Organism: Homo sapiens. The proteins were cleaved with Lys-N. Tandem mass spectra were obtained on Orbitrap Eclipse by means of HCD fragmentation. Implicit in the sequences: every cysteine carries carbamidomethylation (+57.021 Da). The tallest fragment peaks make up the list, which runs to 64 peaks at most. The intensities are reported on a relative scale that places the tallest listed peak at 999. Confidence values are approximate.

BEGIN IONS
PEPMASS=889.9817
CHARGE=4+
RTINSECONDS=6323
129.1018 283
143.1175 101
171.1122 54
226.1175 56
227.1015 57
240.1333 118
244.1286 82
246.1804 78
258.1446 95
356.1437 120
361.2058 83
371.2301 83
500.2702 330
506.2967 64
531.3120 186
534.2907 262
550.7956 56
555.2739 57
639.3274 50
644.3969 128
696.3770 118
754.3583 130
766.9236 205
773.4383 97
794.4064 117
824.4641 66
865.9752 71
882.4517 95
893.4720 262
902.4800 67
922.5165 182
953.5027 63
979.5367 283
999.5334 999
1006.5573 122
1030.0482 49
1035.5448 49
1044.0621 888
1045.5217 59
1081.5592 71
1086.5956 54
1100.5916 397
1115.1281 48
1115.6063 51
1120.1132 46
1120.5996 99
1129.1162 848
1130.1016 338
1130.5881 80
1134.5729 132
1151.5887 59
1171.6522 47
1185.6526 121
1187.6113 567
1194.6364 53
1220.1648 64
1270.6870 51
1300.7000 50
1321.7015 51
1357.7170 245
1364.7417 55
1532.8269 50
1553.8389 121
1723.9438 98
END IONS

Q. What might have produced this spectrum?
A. KEIYPYVIQELRPTLNELGISTPEELGLDKV
Est. probability: 99%

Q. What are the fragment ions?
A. 246.1804 y2, 361.2058 y3, 531.3120 y5, 644.3969 y6, 773.4383 y7, 902.4800 y8, 999.5334 y9, 500.2702 y9++, 550.7956 y10++, 1187.6113 y11, 1300.7000 y12, 1357.7170 y13, 258.1446 b2, 371.2301 b3, 534.2907 b4, 794.4064 b6, 893.4720 b7, 1006.5573 b8, 766.9236 b12++, 865.9752 b14++, 922.5165 b15++, 979.5367 b16++, 1044.0621 b17++, 696.3770 b17+++, 1129.1162 b19++, 1185.6526 b20++, 240.1333 b2-H2O, 1035.5448 b17-NH3++, 1120.1132 b19-H2O++, 1120.5996 b19-NH3++, 1220.1648 b21-H2O++, 1270.6870 b22-H2O++, 506.2967 a4, 143.1175 internal LG-CO, 171.1122 internal LG, 227.1015 internal PE, 244.1286 internal DK, 356.1437 internal PEE, 555.2739 internal PTLNE